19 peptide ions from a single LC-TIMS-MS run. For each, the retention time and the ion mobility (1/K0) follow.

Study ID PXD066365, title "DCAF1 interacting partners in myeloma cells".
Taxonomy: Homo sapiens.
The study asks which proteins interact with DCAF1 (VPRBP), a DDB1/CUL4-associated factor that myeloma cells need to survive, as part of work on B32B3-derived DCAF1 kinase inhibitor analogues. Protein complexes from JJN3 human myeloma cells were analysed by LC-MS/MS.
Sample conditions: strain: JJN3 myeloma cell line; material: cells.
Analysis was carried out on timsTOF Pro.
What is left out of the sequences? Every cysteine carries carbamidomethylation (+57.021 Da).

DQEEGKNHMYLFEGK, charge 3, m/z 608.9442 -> 1/K0 0.899, RT 51.2 min
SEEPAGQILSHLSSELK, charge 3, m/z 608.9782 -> 1/K0 0.842, RT 91.9 min
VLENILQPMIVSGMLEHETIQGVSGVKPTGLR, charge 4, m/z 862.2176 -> 1/K0 1.079, RT 107.5 min
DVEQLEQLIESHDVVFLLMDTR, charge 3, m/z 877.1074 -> 1/K0 0.971, RT 118.3 min
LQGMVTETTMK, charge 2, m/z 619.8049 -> 1/K0 0.899, RT 50.6 min
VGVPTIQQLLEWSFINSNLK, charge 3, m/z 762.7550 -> 1/K0 0.973, RT 117.3 min
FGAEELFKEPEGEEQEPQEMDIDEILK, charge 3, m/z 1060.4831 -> 1/K0 1.079, RT 102.6 min
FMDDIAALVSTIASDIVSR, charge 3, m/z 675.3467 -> 1/K0 0.986, RT 119.1 min
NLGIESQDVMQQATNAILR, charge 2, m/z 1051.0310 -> 1/K0 1.185, RT 100.0 min
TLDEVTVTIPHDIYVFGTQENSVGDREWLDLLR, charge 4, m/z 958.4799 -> 1/K0 0.953, RT 111.1 min
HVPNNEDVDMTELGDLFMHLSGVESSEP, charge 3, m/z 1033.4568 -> 1/K0 1.035, RT 112.5 min
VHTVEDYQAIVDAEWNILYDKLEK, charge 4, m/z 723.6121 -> 1/K0 0.942, RT 108.8 min
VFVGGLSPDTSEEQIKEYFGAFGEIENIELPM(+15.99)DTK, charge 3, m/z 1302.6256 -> 1/K0 1.155, RT 112.2 min
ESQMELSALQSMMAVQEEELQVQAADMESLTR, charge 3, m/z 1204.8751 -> 1/K0 1.189, RT 115.8 min
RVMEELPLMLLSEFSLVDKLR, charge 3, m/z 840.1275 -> 1/K0 1.082, RT 114.7 min
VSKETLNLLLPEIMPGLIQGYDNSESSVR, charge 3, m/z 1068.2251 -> 1/K0 1.067, RT 109.9 min
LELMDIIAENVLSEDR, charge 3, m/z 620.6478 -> 1/K0 0.887, RT 112.5 min
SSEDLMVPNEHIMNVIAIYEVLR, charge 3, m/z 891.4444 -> 1/K0 0.982, RT 110.6 min
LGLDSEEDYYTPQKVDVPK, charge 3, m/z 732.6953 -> 1/K0 0.876, RT 77.3 min